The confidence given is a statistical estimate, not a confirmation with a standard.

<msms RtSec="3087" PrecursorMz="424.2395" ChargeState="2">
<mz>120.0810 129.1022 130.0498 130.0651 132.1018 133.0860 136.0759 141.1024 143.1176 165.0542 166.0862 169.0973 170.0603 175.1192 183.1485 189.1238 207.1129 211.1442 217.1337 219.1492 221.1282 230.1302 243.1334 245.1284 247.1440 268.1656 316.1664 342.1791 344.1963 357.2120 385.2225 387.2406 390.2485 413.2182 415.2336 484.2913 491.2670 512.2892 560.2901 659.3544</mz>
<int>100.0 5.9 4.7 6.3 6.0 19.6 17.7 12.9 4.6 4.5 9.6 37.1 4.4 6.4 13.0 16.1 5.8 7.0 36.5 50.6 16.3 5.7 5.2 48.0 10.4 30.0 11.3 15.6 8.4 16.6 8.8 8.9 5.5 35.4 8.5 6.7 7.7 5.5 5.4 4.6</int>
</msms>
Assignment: FVPFPAVA
Posterior probability: 25%
Fragment matches: {"120.0810": "imm F", "189.1238": "y2", "219.1492": "a2", "247.1440": "b2", "268.1656": "int PAV", "316.1664": "int FPA", "342.1791": "int PFP", "344.1963": "b3", "357.2120": "y4", "413.2182": "int PFPA", "415.2336": "precursor-H2O²⁺", "491.2670": "b4", "512.2892": "int PFPAV", "659.3544": "b6"}

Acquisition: Taxonomy: Mus musculus. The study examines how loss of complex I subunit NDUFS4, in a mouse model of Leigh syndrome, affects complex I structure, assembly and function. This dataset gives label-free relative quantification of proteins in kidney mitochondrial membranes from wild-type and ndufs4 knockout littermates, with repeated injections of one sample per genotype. Kidney mitochondrial membranes (20 µg) digested with trypsin in 0.5% deoxycholate for 48 h; deoxycholate removed by ethyl acetate extraction; nano C18 reverse-phase LC, 84 min gradient; Q Exactive Plus, HCD top-10 DDA, label-free. The sample: material: kidney mitochondrial membranes; genotype: Ndufs4 knockout (-/-); health: Leigh syndrome model; time: age 4-5 weeks. Peptides were generated by digestion with trypsin. Note that fragmentation was by HCD.